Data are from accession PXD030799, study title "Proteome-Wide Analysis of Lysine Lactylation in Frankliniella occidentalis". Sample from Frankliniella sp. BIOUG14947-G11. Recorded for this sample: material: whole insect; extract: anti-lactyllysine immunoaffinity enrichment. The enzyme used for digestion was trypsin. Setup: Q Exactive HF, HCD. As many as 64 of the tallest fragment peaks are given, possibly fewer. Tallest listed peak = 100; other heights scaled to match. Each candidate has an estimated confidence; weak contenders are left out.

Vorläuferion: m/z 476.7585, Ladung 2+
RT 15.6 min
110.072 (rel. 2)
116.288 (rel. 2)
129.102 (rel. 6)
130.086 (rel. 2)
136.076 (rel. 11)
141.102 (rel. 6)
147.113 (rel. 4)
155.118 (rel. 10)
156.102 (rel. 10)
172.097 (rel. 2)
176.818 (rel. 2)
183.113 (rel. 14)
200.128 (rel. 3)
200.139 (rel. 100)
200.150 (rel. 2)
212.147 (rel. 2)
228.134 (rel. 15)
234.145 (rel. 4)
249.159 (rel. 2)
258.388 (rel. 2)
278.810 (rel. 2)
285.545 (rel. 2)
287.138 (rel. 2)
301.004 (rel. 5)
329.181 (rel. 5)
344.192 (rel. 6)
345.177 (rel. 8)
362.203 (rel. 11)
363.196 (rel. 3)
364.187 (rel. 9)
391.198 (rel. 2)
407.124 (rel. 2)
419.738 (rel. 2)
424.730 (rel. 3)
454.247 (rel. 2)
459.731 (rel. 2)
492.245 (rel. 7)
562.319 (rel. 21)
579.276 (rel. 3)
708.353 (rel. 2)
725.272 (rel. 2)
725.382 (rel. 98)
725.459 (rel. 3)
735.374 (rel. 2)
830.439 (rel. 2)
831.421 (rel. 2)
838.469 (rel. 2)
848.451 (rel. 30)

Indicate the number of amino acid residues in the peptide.
7 residues long.

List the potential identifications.
NIYK[Lactyl]QSK - 0.90

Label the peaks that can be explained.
{"129.102": "y1-H2O+", "130.086": "y1-NH3+", "136.076": "immonium Y", "147.113": "y1+", "200.139": "a2+", "228.134": "b2+", "234.145": "y2+", "329.181": "internal K[Lactyl]Q", "344.192": "y3-H2O+", "345.177": "y3-NH3+", "362.203": "y3+", "363.196": "y5++", "364.187": "internal YK[Lactyl]", "391.198": "b3+", "419.738": "y6++", "492.245": "internal YK[Lactyl]Q", "562.319": "y4+", "579.276": "internal YK[Lactyl]QS", "708.353": "y5-NH3+", "725.382": "y5+", "838.469": "y6+"}

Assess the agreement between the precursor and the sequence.
m/z calculated: 476.7585. Resulting error: -0.1 ppm.